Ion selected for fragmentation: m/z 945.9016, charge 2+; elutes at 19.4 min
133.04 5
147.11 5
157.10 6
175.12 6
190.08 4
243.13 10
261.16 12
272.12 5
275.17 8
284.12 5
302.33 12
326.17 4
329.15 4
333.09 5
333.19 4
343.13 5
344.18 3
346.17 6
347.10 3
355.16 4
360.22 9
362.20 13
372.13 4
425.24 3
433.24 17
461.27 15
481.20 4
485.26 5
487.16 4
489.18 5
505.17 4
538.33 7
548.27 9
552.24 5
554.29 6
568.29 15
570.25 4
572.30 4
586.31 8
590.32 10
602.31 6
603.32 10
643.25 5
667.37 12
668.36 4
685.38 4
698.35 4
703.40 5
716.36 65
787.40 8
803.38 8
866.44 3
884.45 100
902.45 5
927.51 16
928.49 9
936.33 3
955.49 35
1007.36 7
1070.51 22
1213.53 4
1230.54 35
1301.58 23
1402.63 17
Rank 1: GVDGC(cam)TAC(cam)DAPAPADASGAK 99%
Mods: carbamidomethylation on C5 and carbamidomethylation on C8 | Formula: C74H119N23O31S2 | Observed mass: 1889.789 Da | Order taken from the database: G1-V2, P13-A14, G18-A19
Identified fragments:
mz,ion
133.04,immonium C(cam)
147.11,y(1)
157.10,b(2)
272.12,b(3)
275.17,y(3)
284.12,internal-DAP
329.15,b(4)
333.09,internal-DGC(cam)
347.10,internal-AC(cam)D
355.16,internal-DAPA
362.20,y(4)
433.24,y(5)
489.18,b(5)
548.27,y(6)
643.25,b(7)-H2O
698.35,y(8)-H2O
716.36,y(8)
787.40,y(9)
866.44,y(10)-H2O
884.45,y(10)
936.33,b(9)
955.49,y(11)
1007.36,b(10)
1070.51,y(12)
1213.53,y(13)-NH3
1230.54,y(13)
1301.58,y(14)
1402.63,y(15)

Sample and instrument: The biological source of the sample is Giardia duodenalis assemblage B. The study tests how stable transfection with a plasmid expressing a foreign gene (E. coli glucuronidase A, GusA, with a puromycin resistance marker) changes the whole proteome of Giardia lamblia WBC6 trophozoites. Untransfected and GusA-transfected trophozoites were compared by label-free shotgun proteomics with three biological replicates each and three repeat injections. Enzyme: trypsin. Instrument and fragmentation method: Q Exactive HF, HCD.